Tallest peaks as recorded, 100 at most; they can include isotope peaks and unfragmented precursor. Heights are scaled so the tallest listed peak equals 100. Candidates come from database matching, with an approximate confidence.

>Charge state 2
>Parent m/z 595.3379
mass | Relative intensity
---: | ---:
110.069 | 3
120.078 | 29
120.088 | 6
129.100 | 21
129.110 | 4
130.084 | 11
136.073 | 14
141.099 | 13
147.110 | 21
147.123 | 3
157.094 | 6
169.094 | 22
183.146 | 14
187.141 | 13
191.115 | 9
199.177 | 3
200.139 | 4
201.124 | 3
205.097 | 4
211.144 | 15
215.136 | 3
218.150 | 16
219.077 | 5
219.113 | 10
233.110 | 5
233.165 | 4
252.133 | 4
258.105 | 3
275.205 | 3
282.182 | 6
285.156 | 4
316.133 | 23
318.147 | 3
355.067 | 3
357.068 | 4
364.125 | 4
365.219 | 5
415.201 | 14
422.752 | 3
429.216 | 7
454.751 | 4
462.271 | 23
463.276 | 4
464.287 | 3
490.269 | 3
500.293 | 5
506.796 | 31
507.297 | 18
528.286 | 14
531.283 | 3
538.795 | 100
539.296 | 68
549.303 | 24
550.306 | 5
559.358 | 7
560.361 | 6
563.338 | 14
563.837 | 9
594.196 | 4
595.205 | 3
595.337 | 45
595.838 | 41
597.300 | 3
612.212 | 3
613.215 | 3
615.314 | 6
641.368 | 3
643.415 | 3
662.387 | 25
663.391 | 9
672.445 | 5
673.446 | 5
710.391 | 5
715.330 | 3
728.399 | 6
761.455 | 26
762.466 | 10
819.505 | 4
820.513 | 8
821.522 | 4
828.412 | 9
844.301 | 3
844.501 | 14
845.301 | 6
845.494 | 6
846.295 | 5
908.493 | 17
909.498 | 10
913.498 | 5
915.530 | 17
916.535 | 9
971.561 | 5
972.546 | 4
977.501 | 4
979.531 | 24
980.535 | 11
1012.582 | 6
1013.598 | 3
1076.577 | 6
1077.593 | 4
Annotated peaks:
147.110: y1+ +K
218.150: y2+ +A
365.219: y3+ +F
462.271: y4+ +P
549.303: y5+ +S
662.387: y6+ +I
761.455: y7+ +V
908.493: y8+ +M[+15.9949]
454.751: y8++
979.531: y9+ +A
490.269: y9++
1076.577: y10+ +P
538.795: y10++
211.144: b2+ +IP
282.182: b3+ +A
429.216: b4+ +M[+15.9949]
528.286: b5+ +V
641.368: b6+ +I
728.399: b7+ +S
130.084: y1-NH3+
200.139: y2-H2O+
201.124: y2-NH3+
422.752: y8-CH4SO++
915.530: y9-CH4SO+
1012.582: y10-CH4SO+
506.796: y10-CH4SO++
464.287: b5-CH4SO+
710.391: b7-H2O+
183.146: a2+
500.293: a5+
563.338: precursor-CH4SO++
595.337: precursor++
219.113: internal-FA
316.133: internal-PAM[+15.9949]
318.147: internal-AM[+15.9949]V
415.201: internal-PAM[+15.9949]V
615.314: internal-PAM[+15.9949]VIS
120.078: Imm-F
463.276: y4+ isotope
507.297: y10-CH4SO++ isotope
539.296: y10++ isotope
550.306: y5+ isotope
563.837: precursor-CH4SO++ isotope
595.838: precursor++ isotope
663.391: y6+ isotope
909.498: y8+ isotope
916.535: y9-CH4SO+ isotope
980.535: y9+ isotope
Peptide call: IPAM[+15.9949]VISPFAK [almost certain]
Molecular formula: C56H92N12O14S; Matched intensity: 72%; Backbone bonds with an ion: 10 of 10; Observed mass: 1188.661 Da

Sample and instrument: The study covers Homo sapiens and Burkholderia thailandensis. Recorded for this sample: extract: total lysate (input); fraction: gel band 10. The sample was digested using trypsin. Instrument for these spectra: Q Exactive.